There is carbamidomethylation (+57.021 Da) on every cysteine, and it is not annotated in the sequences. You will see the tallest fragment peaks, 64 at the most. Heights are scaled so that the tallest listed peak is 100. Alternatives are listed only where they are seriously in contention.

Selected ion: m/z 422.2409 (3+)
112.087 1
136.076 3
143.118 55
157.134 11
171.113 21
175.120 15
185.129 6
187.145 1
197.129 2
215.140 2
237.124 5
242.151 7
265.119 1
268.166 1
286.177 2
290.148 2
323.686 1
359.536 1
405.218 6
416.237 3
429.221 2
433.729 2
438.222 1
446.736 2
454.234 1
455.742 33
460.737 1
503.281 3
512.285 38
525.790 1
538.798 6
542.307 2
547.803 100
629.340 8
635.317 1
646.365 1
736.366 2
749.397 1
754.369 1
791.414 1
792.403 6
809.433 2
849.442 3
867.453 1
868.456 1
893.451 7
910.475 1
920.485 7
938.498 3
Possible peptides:
1. GLALTYSLRDR [99%]
Mods: none
Monoisotopic mass: 1263.6935 Da
Precursor error: +5.8 ppm
Explained intensity: 93%
Protein match: Villin-like protein (VILL, O15195)
Protein positions: 188-198
Fragment matches:
- immonium R-NH3, 112.087
- immonium Y, 136.076
- a2, 143.118
- int LA-CO, 157.134
- b2, 171.113
- y1, 175.120
- int LA, 185.129
- int LT-CO, 187.145
- int LT-H2O, 197.129
- int LT, 215.140
- int TY-CO, 237.124
- b3, 242.151
- int TY, 265.119
- int ALT-H2O, 268.166
- int ALT, 286.177
- y2, 290.148
- y5 2+, 323.686
- y6 2+, 405.218
- prec-H2O 3+, 416.237
- y3-NH3, 429.221
- y7-H2O 2+, 446.736
- y7 2+, 455.742
- y8-H2O 2+, 503.281
- y8 2+, 512.285
- y9-H2O 2+, 538.798
- y4-NH3, 542.307
- y9 2+, 547.803
- y5-NH3, 629.340
- y5, 646.365
- y6-H2O, 791.414
- y6-NH3, 792.403
- y6, 809.433
- y7-NH3, 893.451
- y7, 910.475

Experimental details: Sample species: Homo sapiens. enzyme=trypsin. How were the ions fragmented? By HCD.